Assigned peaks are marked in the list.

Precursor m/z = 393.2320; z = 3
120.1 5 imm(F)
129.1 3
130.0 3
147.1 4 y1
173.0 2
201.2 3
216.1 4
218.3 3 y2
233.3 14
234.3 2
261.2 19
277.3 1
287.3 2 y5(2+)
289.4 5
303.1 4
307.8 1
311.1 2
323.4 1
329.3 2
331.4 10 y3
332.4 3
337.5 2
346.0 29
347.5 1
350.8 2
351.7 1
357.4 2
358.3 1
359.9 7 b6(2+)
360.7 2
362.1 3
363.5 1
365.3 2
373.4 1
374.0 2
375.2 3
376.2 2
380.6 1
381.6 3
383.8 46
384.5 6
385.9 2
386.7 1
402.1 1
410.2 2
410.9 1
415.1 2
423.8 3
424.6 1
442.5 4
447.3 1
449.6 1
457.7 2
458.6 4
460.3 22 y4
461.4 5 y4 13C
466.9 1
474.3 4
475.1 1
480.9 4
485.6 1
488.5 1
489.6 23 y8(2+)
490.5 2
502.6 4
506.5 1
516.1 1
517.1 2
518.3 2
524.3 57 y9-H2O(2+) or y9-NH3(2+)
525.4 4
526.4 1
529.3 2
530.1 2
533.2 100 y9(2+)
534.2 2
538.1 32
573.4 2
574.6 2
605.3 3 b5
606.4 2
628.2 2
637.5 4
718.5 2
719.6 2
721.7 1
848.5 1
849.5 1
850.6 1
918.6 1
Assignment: LSKEFLELAK
Certainty: 0.99
Close rivals: nothing close
Calculated mass: 1176.6754 Da
Precursor error: -1.1 ppm
Intensity explained: 45%
Cleavages seen: 7 of 9
Order not shown by the fragments: K3-F5

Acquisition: This one is from Magallana gigas. The sample: material: gill mitochondria. The proteins underwent trypsin digestion. Tandem mass spectra were obtained by CID. MS2 resolution: low (0.5 m/z tolerance).